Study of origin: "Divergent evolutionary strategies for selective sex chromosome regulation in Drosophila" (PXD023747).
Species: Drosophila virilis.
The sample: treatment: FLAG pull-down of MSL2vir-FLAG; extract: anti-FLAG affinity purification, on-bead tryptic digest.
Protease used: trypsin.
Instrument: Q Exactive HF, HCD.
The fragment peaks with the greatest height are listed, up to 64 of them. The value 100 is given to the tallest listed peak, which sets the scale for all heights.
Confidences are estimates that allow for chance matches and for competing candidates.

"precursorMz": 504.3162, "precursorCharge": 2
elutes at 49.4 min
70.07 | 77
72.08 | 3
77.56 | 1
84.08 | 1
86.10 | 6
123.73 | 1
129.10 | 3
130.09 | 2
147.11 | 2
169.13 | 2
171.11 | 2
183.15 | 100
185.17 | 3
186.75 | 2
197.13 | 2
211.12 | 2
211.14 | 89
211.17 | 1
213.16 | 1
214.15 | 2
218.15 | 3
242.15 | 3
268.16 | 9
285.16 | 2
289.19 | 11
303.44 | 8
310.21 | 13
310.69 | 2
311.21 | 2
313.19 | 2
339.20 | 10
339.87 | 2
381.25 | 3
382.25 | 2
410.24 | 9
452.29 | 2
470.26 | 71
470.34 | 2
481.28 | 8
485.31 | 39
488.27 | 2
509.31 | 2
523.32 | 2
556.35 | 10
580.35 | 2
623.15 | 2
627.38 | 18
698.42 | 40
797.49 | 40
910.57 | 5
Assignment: PLVAAAPVAAK
P(correct): 99%
Modifications: none | Theoretical neutral mass: 1006.6175 Da | Mass error: +0.3 ppm | Explained intensity: 80% | Bonds covered: 9 of 10 | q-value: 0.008 | Measured neutral mass: 1006.618 Da | Peptide ends: one end was not made by the enzyme
Ion assignments: 183.15 -> a2+, 211.14 -> b2+, 70.07 -> immonium P, 698.42 -> y8+, 797.49 -> y9+, 485.31 -> y5+, 627.38 -> y7+, 310.21 -> b3+, 289.19 -> y3+, 339.20 -> int(AAPV), 556.35 -> y6+, 268.16 -> int(APV), 86.10 -> immonium L/I, 910.57 -> y10+, 72.08 -> immonium V, 129.10 -> y1-H2O+, 185.17 -> int(LV-CO), 381.25 -> b4+, 242.15 -> int(VAA), 218.15 -> y2+, 147.11 -> y1+, 169.13 -> int(PV-CO), 130.09 -> y1-NH3+, 197.13 -> int(PV), 171.11 -> int(VA), 523.32 -> b6+, 313.19 -> int(VAAA), 452.29 -> b5+, 84.08 -> immonium K-NH3, 213.16 -> int(LV)